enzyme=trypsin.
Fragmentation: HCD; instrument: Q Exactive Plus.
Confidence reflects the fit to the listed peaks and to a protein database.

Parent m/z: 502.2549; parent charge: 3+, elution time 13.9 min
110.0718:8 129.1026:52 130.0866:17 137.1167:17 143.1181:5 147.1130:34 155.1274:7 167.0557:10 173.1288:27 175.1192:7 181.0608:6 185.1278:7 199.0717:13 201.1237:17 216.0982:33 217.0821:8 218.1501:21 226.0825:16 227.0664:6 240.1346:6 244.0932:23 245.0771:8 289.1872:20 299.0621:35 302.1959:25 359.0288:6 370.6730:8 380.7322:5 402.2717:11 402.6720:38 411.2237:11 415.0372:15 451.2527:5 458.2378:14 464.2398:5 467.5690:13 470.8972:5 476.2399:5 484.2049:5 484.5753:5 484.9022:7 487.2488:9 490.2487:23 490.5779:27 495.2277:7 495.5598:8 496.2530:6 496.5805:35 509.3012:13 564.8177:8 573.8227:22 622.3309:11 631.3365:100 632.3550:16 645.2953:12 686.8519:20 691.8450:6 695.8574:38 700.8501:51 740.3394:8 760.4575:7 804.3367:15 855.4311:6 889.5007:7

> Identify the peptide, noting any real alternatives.
NEDEKQ(deam)KETIAAK
Confidence: secure

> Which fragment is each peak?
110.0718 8 ?
129.1026 52 y1-H2O
130.0866 17 y1-NH3
137.1167 17 ?
143.1181 5 ?
147.1130 34 y1
155.1274 7 ?
167.0557 10 ?
173.1288 27 ?
175.1192 7 ?
181.0608 6 ?
185.1278 7 int(IA)
199.0717 13 ?
201.1237 17 y2-NH3
216.0982 33 a2
217.0821 8 int(ED-CO)
218.1501 21 y2
226.0825 16 b2-H2O
227.0664 6 b2-NH3
240.1346 6 ?
244.0932 23 b2
245.0771 8 int(ED)
289.1872 20 y3
299.0621 35 ?
302.1959 25 ?
359.0288 6 ?
370.6730 8 ?
380.7322 5 y7++
402.2717 11 y4
402.6720 38 ?
411.2237 11 ?
415.0372 15 ?
451.2527 5 ?
458.2378 14 ?
464.2398 5 y12+++
467.5690 13 ?
470.8972 5 ?
476.2399 5 ?
484.2049 5 ?
484.5753 5 ?
484.9022 7 ?
487.2488 9 ?
490.2487 23 ?
490.5779 27 ?
495.2277 7 ?
495.5598 8 ?
496.2530 6 precursor-H2O+++
496.5805 35 precursor-NH3+++
509.3012 13 y9++
564.8177 8 y10-H2O++
573.8227 22 y10++
622.3309 11 y11-H2O++
631.3365 100 y11++
632.3550 16 ?
645.2953 12 ?
686.8519 20 y12-H2O++
691.8450 6 ?
695.8574 38 y12++
700.8501 51 ?
740.3394 8 ?
760.4575 7 y7
804.3367 15 ?
855.4311 6 ?
889.5007 7 y8